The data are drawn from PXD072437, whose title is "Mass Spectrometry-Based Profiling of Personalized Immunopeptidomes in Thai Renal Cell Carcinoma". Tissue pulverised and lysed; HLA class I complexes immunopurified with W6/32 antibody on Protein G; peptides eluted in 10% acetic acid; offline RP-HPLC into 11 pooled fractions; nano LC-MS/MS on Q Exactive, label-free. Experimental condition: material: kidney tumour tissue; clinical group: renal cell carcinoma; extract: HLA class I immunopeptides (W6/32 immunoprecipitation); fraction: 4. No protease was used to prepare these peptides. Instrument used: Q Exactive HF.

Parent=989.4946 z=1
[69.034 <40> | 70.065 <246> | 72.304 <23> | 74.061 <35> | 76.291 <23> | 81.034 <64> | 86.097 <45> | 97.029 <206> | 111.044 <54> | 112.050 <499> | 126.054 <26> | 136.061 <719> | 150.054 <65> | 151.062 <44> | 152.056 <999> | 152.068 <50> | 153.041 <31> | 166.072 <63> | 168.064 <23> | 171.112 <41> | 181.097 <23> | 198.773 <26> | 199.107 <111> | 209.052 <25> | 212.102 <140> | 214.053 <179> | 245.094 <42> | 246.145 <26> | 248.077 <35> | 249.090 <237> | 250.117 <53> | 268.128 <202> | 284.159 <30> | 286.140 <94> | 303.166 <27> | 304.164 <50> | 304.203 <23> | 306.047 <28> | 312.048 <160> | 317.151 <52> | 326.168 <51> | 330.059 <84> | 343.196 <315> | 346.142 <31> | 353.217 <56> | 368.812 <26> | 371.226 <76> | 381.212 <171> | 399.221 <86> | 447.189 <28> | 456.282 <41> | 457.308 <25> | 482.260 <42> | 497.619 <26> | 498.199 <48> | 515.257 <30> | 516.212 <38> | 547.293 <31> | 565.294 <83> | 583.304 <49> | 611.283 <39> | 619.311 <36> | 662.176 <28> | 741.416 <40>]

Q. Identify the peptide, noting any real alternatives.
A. TM(ox)PTSLPNL, probability 99%

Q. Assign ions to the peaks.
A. 343.196 -> y3 | 70.065 -> P immonium | 249.090 -> b2 | 583.304 -> b6-CH4SO | 86.097 -> L/I immonium | 456.282 -> y4 | 741.416 -> y7 | 516.212 -> b5-H2O | 74.061 -> a1 | 346.142 -> b3 | 447.189 -> b4 | 246.145 -> y2

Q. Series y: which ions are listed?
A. y2, y3, y4 and y7.